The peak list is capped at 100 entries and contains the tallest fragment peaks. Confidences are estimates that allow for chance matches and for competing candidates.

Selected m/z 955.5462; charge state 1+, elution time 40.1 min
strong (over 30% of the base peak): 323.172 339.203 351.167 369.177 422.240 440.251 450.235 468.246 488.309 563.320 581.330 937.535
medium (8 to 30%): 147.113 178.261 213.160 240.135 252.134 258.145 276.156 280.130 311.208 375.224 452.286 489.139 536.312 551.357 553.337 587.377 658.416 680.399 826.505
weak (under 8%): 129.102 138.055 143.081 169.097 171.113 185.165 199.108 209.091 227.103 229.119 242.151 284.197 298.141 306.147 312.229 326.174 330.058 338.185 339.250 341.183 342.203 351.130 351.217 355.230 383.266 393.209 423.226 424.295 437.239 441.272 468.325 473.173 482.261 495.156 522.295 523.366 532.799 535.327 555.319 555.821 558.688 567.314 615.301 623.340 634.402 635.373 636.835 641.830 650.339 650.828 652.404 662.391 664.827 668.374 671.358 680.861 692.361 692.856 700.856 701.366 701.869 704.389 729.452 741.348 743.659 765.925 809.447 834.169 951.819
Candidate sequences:
  EPAAVIVEK | 0.99
PTMs: none
Monoisotopic mass: 954.5386 Da
Mass error: +0.3 ppm
Share of listed intensity explained: 73%
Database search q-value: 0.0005
Taxon: Homo sapiens
Precursor neutral mass: 954.539 Da
Fragment matches:
  129.102 y1-H2O
  143.081 internal-AA
  147.113 y1
  169.097 internal-PA
  171.113 internal-AV
  185.165 internal-VI-CO
  199.108 a2
  213.160 internal-VI
  227.103 b2
  229.119 internal-VE
  240.135 internal-PAA
  242.151 internal-AAV
  258.145 y2-H2O
  276.156 y2
  284.197 internal-AVI
  298.141 b3
  312.229 internal-VIV
  339.203 internal-PAAV
  341.183 a4
  342.203 internal-IVE
  351.167 b4-H2O
  369.177 b4
  375.224 y3
  383.266 internal-AVIV
  440.251 a5
  441.272 internal-VIVE
  450.235 b5-H2O
  452.286 internal-PAAVI
  468.246 b5
  488.309 y4
  551.357 internal-PAAVIV
  553.337 a6
  563.320 b6-H2O
  581.330 b6
  587.377 y5
  652.404 a7
  658.416 y6
  662.391 b7-H2O
  680.399 b7
  729.452 y7
  809.447 b8
  826.505 y8
  937.535 precursor-H2O

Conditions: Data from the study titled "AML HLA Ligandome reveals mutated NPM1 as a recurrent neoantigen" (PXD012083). The sample comes from Homo sapiens. Conditions of this sample: clinical group: acute myeloid leukemia; extract: HLA-bound peptides (immunoprecipitation). Data were acquired on peptides that had not been treated with a protease. Fragmentation method: HCD.